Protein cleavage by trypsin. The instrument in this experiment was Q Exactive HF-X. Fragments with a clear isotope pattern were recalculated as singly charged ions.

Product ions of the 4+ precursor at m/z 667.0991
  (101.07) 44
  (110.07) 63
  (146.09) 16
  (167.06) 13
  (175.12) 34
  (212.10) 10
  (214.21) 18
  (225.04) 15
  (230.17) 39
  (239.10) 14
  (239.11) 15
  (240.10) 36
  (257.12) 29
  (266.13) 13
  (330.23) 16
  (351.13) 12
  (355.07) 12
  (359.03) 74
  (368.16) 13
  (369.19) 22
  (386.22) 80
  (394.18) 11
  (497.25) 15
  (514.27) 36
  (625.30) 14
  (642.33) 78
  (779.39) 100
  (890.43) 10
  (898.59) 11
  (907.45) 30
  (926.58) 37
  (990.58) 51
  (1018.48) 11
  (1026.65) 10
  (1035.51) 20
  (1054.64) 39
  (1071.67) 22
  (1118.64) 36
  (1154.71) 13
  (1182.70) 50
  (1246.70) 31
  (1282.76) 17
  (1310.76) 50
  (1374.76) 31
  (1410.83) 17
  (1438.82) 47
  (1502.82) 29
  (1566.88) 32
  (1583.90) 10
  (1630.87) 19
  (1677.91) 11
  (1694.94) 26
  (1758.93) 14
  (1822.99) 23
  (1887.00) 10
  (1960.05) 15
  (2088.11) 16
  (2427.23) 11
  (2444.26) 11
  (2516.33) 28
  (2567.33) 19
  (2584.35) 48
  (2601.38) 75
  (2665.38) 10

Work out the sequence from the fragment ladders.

For precursor m/z 667.0991 and charge 4+: neutral mass 2664.367 Da.

From a start of water plus a proton (19.018), the y ions read from the C-terminal end:
y1 175.12: +156.10 = R
y3 386.22: +211.10 = a gap, perhaps N + P
y4 514.27: +128.05 = Q
y5 642.33: +128.06 = Q
y6 779.39: +137.06 = H
y7 907.45: +128.06 = Q
y8 1035.51: +128.06 = Q
End of the y ladder to MH+: 1629.86 = residues left unassigned

b series read N-terminus first; origin at a proton (1.007):
b(n) 990.58: +989.57 = residues left unassigned
b(n) 1118.64: +128.06 = Q
b(n) 1246.70: +128.06 = Q
b(n) 1374.76: +128.06 = Q
b(n) 1502.82: +128.06 = Q
b(n) 1630.87: +128.05 = Q
b(n) 1758.93: +128.06 = Q
b(n) 1887.00: +128.07 = Q

What the steps support is [gap 989.57]QQQQQQQHQQ[gap 211.10]R; they leave the rest open.

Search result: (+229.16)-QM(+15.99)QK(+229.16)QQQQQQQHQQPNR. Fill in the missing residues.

- (+229.16)-QM(+15.99)QK(+229.16): calculated 989.573, observed 989.57
- PN: calculated 211.096, observed 211.10
Total: 2664.367 Da calculated, 2664.367 Da from the precursor.

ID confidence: 0.99
Fragment ions: y6 at 779.39; y3 at 386.22; y5 at 642.33; imm. H at 110.07; b4 at 990.58; b7-CH4SO at 1310.76; b6-CH4SO at 1182.70; b8-CH4SO at 1438.82; imm. Q at 101.07; intact tag at 230.17; b5-CH4SO at 1054.64; b4-CH4SO at 926.58; b5 at 1118.64; y4 at 514.27; y1 at 175.12; b9-CH4SO at 1566.88; b6 at 1246.70; b7 at 1374.76; y7 at 907.45; b8 at 1502.82; internal-QQ at 257.12; b10-CH4SO at 1694.94; b11-CH4SO at 1822.99; y3-NH3 at 369.19; y8 at 1035.51; b9 at 1630.87; a1 at 330.23; b13-CH4SO at 2088.11; b12-CH4SO at 1960.05; y4-NH3 at 497.25; b10 at 1758.93; y5-NH3 at 625.30; internal-QH at 266.13; y8-NH3 at 1018.48; internal-QQH at 394.18; precursor at 2665.38; y7-NH3 at 890.43; b11 at 1887.00; internal-PN at 212.10